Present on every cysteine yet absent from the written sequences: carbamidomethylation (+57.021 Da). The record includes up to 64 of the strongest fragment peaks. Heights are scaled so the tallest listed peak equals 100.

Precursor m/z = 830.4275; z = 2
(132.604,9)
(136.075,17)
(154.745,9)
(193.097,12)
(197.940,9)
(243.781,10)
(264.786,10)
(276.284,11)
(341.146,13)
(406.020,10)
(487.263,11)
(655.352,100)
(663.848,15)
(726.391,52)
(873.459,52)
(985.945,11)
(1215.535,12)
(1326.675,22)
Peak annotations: y4 487.263 | y6 655.352 | y7 726.391 | y8 873.459 | y12 1326.675 | y12^2 663.848 | a2 193.097 | int. PEN 341.146 | Imm-Y 136.075
Peptide matches: {"GYLPENLFAPAPQSR": "90%"}
Modifications: none; Calculated monoisotopic mass: 1658.8417 Da; Precursor error: -0.7 ppm; Protein's organism: Escherichia coli; Precursor neutral mass: 1658.840 Da

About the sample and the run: Species in the dataset: Escherichia coli and Bacillus subtilis subsp. subtilis 6051-HGW. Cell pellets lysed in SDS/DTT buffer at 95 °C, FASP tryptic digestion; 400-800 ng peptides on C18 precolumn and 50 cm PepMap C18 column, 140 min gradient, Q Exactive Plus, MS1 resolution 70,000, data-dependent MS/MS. Sample details: strain: K12; material: cells; medium: M9 minimal medium with glucose; treatment: glucose-2-13C labeling; dose: 0% 13C2 glucose (natural abundance). Digestion was done with trypsin. Precursors were fragmented using HCD; instrument: Q Exactive Plus.